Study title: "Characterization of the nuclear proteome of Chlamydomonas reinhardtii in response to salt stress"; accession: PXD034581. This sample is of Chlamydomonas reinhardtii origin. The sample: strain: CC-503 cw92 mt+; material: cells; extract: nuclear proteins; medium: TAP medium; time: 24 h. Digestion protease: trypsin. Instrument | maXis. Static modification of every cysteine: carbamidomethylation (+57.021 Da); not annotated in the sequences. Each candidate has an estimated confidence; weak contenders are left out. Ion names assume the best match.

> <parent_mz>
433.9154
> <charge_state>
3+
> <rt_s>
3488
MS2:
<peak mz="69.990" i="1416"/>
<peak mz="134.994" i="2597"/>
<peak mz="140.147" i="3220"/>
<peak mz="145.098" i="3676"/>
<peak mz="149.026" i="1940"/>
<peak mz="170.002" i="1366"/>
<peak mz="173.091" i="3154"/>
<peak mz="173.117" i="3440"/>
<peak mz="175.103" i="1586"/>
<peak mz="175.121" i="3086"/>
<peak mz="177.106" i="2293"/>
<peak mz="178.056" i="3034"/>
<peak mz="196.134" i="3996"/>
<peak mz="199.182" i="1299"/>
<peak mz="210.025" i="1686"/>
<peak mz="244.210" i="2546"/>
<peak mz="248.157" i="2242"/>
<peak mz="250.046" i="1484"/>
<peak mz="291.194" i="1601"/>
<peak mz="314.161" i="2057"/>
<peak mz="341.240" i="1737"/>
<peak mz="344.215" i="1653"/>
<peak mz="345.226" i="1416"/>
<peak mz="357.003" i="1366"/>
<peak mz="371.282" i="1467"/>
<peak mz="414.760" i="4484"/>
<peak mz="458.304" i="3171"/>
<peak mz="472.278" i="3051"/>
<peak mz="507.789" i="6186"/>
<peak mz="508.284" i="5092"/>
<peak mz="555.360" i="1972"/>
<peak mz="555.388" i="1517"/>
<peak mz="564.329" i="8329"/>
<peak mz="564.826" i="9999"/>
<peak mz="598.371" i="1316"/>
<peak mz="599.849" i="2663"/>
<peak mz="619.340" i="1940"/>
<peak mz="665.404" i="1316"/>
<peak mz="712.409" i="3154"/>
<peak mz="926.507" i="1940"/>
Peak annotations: 175.121 y1; 345.226 y3; 173.117 y3^2; 458.304 y4; 414.760 y7^2; 472.278 y8^2; 507.789 y9^2; 564.329 y10^2; 599.849 y11^2; 173.091 b2; 712.409 y6-NH3; 926.507 y8-NH3; 145.098 a2; 564.826 y10^2 M+1
Call: TALADVDRLIGR 99%
Theoretical neutral mass: 1298.7306 Da; Intensity explained: 52%; Cleavages seen: 8 of 11; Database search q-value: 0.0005; Neutral mass: 1298.724 Da